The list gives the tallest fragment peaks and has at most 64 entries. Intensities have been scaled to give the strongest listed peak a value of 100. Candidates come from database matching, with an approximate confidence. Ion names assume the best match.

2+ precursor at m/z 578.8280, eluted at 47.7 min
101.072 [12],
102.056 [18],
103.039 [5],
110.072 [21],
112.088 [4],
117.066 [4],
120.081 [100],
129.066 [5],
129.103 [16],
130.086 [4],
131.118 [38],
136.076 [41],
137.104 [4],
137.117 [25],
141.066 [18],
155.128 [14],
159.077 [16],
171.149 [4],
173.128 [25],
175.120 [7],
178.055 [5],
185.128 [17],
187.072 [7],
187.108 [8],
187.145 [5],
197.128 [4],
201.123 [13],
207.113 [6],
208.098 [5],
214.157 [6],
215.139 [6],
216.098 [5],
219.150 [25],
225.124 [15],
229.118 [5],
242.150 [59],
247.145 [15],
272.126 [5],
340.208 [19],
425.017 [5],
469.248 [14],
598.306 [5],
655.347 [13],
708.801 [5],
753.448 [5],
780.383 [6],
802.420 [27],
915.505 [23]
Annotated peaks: 155.128 -> y1+, 340.208 -> y3+, 469.248 -> y4+, 655.347 -> y6+, 802.420 -> y7+, 915.505 -> y8+, 242.150 -> b2+, 137.117 -> y1-H2O+, 225.124 -> b2-NH3+, 214.157 -> a2+, 159.077 -> int EG-CO, 187.072 -> int EG, 187.108 -> int SV, 201.123 -> int VE-CO, 229.118 -> int VE, 101.072 -> immonium Q, 102.056 -> immonium E, 120.081 -> immonium F
Potential peptides: {"LQIFSVEGQK[Label:13C(6)15N(2)]": "almost certain"}
Modified residues: a heavy SILAC label on K10 | Monoisotopic mass: 1155.6379 Da | Mass error: +3.0 ppm | Matched intensity: 55%

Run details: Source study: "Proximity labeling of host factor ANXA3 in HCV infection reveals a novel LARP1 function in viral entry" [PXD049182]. Experimental condition: organism: Homo sapiens; hepatitis C virus; strain: Huh7.5; material: cell lysate streptavidin pull-down; extract: biotinylated proteins, streptavidin enrichment, in-gel trypsin digest. The enzyme used for digestion was trypsin. MS/MS on Q Exactive, fragmentation by HCD.